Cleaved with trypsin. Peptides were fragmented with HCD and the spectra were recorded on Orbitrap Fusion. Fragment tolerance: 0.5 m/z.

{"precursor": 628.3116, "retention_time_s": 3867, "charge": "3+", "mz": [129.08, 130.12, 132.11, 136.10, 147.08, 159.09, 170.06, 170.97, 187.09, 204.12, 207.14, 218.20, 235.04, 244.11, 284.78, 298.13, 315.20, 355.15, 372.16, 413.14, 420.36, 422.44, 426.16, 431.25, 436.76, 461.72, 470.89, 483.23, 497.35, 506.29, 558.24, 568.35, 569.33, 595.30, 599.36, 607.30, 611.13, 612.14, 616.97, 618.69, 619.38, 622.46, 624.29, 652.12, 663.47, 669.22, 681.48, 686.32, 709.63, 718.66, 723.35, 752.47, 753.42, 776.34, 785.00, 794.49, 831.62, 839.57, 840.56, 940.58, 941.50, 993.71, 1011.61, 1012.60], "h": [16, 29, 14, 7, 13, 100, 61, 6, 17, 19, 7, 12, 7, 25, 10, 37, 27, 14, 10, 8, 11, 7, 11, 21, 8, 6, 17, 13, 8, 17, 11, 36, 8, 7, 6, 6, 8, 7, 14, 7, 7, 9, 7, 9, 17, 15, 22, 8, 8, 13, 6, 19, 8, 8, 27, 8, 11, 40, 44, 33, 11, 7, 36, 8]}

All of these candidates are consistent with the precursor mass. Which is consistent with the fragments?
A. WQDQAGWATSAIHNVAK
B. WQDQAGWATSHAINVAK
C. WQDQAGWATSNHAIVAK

A, WQDQAGWATSAIHNVAK. The b and y ions that match come to 20 for A, 17 for B and 16 for C.

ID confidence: 99%
What each peak is: y1-H2O = 129.08; y1-NH3 = 130.12; y1 = 147.08; imm(W) = 159.09; y2 = 218.20; y5 2+ = 284.78; b2-NH3 = 298.13; b2 = 315.20; y8 2+ = 420.36; y4 = 431.25; y9 2+ = 470.89; y10-H2O 2+ = 497.35; y10 2+ = 506.29; b4 = 558.24; y5 = 568.35; y5 M+1 = 569.33; y11 2+ = 599.36; p-H2O 3+ = 622.46; y13 2+ or y6-H2O = 663.47; b6-NH3 = 669.22; y6 = 681.48; b6 = 686.32; y7 = 752.47; y7 M+1 = 753.42; y15 2+ = 785.00; y8 = 839.57; y9 = 940.58; y9 M+1 = 941.50; y10 = 1011.61; y10 M+1 = 1012.60